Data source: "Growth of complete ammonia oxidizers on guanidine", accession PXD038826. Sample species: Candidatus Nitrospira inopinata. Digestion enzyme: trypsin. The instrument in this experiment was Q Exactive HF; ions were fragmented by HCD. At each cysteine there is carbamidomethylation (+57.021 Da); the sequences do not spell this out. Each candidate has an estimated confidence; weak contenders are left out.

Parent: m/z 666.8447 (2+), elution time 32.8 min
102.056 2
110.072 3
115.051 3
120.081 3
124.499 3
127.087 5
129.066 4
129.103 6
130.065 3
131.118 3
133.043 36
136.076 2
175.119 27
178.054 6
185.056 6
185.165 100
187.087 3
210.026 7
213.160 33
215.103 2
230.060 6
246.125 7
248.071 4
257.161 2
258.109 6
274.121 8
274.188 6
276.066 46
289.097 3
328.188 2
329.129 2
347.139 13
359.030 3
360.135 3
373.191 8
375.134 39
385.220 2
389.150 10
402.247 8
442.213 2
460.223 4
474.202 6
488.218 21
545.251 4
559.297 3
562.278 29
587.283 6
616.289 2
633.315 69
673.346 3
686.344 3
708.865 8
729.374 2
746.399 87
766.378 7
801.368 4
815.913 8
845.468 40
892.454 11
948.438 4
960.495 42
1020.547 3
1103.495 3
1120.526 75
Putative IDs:
1) VICDVLACQVR (99%)
Modifications: only the fixed ones | Monoisotopic mass: 1331.6690 Da | Mass error: +4.4 ppm | Intensity explained: 82% | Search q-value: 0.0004 | From protein: Putative agmatinase 2 (speB, A0A0S4KUT0) | Organism: Candidatus Nitrospira | Residues whose order the peaks leave open: V1-I2
Peak assignments:
- immonium C(cam), 133.043
- y1+, 175.119
- a2+, 185.165
- b2+, 213.160
- int. DV, 215.103
- int. CD-CO, 248.071
- y2-NH3+, 257.161
- int. IC, 274.121
- y2+, 274.188
- int. CD, 276.066
- int. CQ, 289.097
- int. DVL, 328.188
- int. ACQ, 360.135
- b3+, 373.191
- int. CDV, 375.134
- y3-NH3+, 385.220
- int. ICD, 389.150
- y3+, 402.247
- a4+, 460.223
- b4+, 488.218
- y4-NH3+, 545.251
- y4+, 562.278
- b5+, 587.283
- y5-NH3+, 616.289
- y5+, 633.315
- y6-NH3+, 729.374
- y6+, 746.399
- y7+, 845.468
- y8+, 960.495
- y9-NH3+, 1103.495
- y9+, 1120.526